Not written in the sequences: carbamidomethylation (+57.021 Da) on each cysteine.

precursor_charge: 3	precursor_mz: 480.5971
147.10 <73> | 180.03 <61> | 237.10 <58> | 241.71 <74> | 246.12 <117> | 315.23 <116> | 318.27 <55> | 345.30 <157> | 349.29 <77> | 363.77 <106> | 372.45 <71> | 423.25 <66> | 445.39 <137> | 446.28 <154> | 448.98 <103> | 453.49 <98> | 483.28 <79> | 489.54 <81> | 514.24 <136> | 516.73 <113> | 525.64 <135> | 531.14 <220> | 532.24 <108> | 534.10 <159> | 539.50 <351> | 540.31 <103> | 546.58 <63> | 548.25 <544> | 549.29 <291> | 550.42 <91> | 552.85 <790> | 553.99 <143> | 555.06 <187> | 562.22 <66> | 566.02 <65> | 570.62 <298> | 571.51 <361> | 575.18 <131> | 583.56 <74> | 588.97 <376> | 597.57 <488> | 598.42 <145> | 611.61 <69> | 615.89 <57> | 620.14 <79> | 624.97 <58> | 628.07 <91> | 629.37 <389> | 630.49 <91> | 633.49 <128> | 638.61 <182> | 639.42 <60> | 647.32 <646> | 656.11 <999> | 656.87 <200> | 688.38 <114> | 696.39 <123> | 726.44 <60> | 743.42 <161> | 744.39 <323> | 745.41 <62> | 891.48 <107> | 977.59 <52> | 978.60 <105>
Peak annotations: 147.10: y(1), 241.71: y(4) 2+, 246.12: y(2), 315.23: y(5) 2+, 345.30: y(3), 446.28: y(7) 2+, 539.50: b(9)-H2O 2+, 548.25: b(9) 2+, 571.51: y(9) 2+, 588.97: b(10)-H2O 2+, 597.57: b(10) 2+, 628.07: y(10) 2+, 629.37: y(5), 630.49: y(5) isotope, 647.32: b(11) 2+, 656.11: y(11) 2+, 696.39: b(6), 726.44: y(6)-H2O, 744.39: y(6), 745.41: y(6) isotope, 891.48: y(7), 978.60: y(8)
Best hit: KGIYSFS(fo)FHVVK (strong)
Modifications: formylation on S7 | Formula: C70H102N16O17 | Calculated monoisotopic mass: 1438.7609 Da | Precursor mass error: +6.0 ppm | Matched intensity: 52% | Backbone bonds with an ion: 11 of 11 | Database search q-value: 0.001 | Order not shown by the fragments: none

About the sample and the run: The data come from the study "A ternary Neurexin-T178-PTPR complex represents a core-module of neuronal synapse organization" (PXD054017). Organisms in this study: Mus musculus and Rattus norvegicus. Experimental condition: material: brain membrane fraction; treatment: affinity purification with anti-NRX1-3; method: Orbitrap Elite, CID top10. Proteolysis was carried out with trypsin. Fragmentation = CID. Expect fragment mass errors of up to 0.5 m/z.